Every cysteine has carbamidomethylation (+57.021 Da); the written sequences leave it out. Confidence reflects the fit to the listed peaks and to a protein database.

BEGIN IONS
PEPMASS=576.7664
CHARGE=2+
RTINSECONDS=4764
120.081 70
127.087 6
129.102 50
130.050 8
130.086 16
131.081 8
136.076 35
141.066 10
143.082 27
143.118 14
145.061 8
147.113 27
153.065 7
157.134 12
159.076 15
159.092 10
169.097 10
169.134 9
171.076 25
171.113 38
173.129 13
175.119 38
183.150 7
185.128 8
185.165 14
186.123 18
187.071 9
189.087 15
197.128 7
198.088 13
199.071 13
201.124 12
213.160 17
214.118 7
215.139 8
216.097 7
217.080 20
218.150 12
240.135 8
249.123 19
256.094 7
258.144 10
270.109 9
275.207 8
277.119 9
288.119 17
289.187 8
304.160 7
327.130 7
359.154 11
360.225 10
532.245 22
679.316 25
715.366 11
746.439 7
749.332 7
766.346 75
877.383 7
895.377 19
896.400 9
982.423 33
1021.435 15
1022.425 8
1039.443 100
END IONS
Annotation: 175.119 y1; 304.160 y2; 532.245 y4; 679.316 y5; 766.346 y6; 982.423 y8; 1039.443 y9; 171.113 b2; 258.144 b3; 877.383 y7-H2O; 1021.435 y9-H2O; 1022.425 y9-NH3; 240.135 b3-H2O; 143.118 a2; 145.061 internal GS; 189.087 internal SE-CO; 199.071 internal SE-H2O; 217.080 internal SE; 120.081 F immonium
Leading candidate: IGSESFNNER
Certainty: 99%
Calculated mass: 1151.5207 Da
Explained intensity: 47%
Bond coverage: 8 of 9
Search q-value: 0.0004
Source protein: Periplasmic L-asparaginase II (ansB, Q1LN10)
Peptide ends: one end was not made by the enzyme
Order not fixed by the main ion series: none

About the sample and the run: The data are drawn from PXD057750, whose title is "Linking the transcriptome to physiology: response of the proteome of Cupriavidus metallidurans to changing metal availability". Material from Cupriavidus metallidurans CH34 was analysed. Experimental condition: medium: Tris-buffered mineral salt medium with sodium gluconate. Proteolytic enzyme: trypsin. The mass spectrometer used was Orbitrap Exploris 480, with HCD as the fragmentation method.